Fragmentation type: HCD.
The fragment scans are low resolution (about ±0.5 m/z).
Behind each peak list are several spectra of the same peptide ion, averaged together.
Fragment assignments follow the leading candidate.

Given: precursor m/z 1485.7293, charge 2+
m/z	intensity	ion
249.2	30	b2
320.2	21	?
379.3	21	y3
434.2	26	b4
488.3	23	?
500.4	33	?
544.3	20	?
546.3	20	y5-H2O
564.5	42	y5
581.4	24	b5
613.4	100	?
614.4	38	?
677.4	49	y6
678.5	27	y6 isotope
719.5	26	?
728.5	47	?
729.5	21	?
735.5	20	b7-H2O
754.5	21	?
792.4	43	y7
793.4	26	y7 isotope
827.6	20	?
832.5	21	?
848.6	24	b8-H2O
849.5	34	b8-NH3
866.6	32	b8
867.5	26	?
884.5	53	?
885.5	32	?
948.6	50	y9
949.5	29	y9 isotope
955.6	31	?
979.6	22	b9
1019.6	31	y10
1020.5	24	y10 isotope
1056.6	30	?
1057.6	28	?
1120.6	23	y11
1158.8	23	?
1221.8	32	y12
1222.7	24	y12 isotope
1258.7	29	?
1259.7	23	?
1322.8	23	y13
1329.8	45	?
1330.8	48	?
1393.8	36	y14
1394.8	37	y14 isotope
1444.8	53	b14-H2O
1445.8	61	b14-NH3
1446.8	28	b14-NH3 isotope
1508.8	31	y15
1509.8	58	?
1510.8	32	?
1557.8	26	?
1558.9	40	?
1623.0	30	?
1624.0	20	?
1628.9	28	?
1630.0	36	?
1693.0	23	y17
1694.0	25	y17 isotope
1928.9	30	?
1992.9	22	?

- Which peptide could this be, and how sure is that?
  1) FTGQFGDLIADLAIDATTTAGVDLGQGM[Oxidation]R (confidence 99%)

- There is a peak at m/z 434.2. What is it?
  The ion observed at m/z 434.2 is b4. It represents the first 4 residues (FTGQ), charge 1+.

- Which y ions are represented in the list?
  y3, y5, y6, y7, y9, y10, y11, y12, y13, y14, y15 and y17.

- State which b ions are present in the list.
  b2, b4, b5, b8 and b9.